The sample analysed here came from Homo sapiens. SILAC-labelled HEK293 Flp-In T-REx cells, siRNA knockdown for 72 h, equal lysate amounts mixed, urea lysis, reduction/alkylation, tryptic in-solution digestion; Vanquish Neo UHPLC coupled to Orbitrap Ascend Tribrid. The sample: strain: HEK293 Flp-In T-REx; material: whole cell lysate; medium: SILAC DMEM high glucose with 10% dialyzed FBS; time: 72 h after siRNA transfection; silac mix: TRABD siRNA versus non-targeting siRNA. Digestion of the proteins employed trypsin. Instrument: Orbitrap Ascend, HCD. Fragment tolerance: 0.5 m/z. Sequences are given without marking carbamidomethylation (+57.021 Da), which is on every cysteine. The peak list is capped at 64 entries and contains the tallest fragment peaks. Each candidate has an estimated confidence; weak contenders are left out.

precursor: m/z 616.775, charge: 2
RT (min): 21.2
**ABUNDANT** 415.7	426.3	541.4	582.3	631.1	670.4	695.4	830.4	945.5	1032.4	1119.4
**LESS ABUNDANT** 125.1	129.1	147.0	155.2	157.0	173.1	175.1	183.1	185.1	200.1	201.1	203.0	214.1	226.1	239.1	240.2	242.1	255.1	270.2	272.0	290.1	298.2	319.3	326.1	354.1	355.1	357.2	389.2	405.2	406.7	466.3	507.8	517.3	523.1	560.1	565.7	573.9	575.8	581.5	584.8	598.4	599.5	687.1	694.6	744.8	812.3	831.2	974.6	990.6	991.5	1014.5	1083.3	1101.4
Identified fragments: 185.1 y1 +R[+10.0083] | 298.2 y2 +I | 426.3 y3 +Q | 541.4 y4 +D | 670.4 y5 +E | 830.4 y6 +C | 415.7 y6(2+) | 945.5 y7 +D | 1032.4 y8 +S | 1119.4 y9 +S | 201.1 b2 +LS | 812.3 y6-H2O | 406.7 y6-H2O(2+) | 507.8 y8-H2O(2+) | 1101.4 y9-H2O | 183.1 b2-H2O | 270.2 b3-H2O | 173.1 a2
Peptide candidates:
  LSSDCEDQIR[+10.0083] | 99%
Share of listed intensity explained: 52%; Backbone bonds with an ion: 9 of 9; Stretches of unproven order: none